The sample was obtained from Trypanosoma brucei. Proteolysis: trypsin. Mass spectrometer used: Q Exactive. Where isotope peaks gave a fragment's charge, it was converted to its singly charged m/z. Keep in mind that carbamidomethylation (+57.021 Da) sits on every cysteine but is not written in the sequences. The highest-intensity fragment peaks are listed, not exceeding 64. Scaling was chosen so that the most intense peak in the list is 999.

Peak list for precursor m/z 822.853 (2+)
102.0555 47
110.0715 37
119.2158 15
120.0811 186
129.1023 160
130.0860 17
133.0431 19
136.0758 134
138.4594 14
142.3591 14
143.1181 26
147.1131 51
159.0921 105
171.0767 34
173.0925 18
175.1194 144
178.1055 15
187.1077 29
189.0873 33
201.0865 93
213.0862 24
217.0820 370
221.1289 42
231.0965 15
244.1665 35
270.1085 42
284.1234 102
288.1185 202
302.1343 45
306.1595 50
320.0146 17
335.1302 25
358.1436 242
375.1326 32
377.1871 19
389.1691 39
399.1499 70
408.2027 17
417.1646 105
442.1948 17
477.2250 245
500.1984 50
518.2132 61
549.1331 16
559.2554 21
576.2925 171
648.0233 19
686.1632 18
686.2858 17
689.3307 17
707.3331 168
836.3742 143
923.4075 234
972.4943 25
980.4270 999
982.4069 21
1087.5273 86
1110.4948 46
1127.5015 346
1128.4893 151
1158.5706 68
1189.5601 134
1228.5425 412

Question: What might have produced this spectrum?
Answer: TDAETFGSEMVGNMR [near certain, 99%]

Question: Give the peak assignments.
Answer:
| m/z | ion |
|---|---|
| 102.0555 | E immonium |
| 120.0811 | F immonium |
| 173.0925 | internal AE-CO |
| 175.1194 | y1 |
| 189.0873 | a2 |
| 201.0865 | internal AE |
| 213.0862 | internal ET-H2O |
| 217.0820 | b2 |
| 231.0965 | internal ET |
| 270.1085 | b3-H2O |
| 284.1234 | internal AET-H2O |
| 288.1185 | b3 |
| 302.1343 | internal AET |
| 306.1595 | y2 |
| 389.1691 | a4 |
| 399.1499 | b4-H2O |
| 417.1646 | b4 |
| 477.2250 | y4 |
| 500.1984 | b5-H2O |
| 518.2132 | b5 |
| 576.2925 | y5 |
| 707.3331 | y6 |
| 836.3742 | y7 |
| 923.4075 | y8 |
| 980.4270 | y9 |
| 1127.5015 | y10 |
| 1228.5425 | y11 |